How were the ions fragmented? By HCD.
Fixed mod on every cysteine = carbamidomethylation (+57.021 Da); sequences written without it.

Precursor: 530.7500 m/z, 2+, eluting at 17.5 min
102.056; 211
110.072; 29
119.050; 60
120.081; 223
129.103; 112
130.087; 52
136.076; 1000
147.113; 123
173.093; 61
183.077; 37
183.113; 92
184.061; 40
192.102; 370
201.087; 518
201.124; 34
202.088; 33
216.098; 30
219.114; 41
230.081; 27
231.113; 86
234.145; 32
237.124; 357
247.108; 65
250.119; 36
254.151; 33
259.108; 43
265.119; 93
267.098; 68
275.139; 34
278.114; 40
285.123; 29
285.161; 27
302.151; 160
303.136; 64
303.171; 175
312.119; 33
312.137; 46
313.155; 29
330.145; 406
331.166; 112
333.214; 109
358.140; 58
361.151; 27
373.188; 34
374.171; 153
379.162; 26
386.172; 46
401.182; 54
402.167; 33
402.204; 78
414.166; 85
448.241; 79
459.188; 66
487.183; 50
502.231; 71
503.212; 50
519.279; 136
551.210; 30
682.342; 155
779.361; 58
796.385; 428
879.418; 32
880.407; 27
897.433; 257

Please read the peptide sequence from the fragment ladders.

Neutral precursor mass: 1059.485 Da, from m/z 530.7500 at charge 2+.

y ladder (C-terminus first), start = water + proton (19.018):
y1 147.113: +128.095 = K
y3 333.214: +186.101 = possibly S + V
y4 448.241: +115.027 = D
y5 519.279: +71.038 = A
y6 682.342: +163.063 = Y
y7 796.385: +114.043 = N
y8 897.433: +101.048 = T
Gap between the last y ion and the whole peptide (MH+): 163.06 = Y

The b-ion series, read from the N-terminus, with a start of 1.007 (one proton):
b2 265.119: +264.112 = possibly T + Y
b3 379.162: +114.043 = N

From these steps alone: YTNYAD[186.101 Da]K.

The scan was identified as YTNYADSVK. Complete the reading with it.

- SV: calculated 186.100, observed 186.101
The whole peptide comes to 1059.487 Da, against 1059.485 measured.

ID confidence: 99%
Peak assignments: imm(Y) (136.076); y7 (796.385); a2 (237.124); y8 (897.433); y6 (682.342); y5 (519.279); y1 (147.113); y1-18 (129.103); y3 (333.214); b2 (265.119); y4 (448.241); b2-18 (247.108); y7-17 (779.361); y1-17 (130.087); int. NY (278.114); int. NY-28 (250.119); y8-18 (879.418); int. TN (216.098); b3-18 (361.151); y8-17 (880.407); b3 (379.162)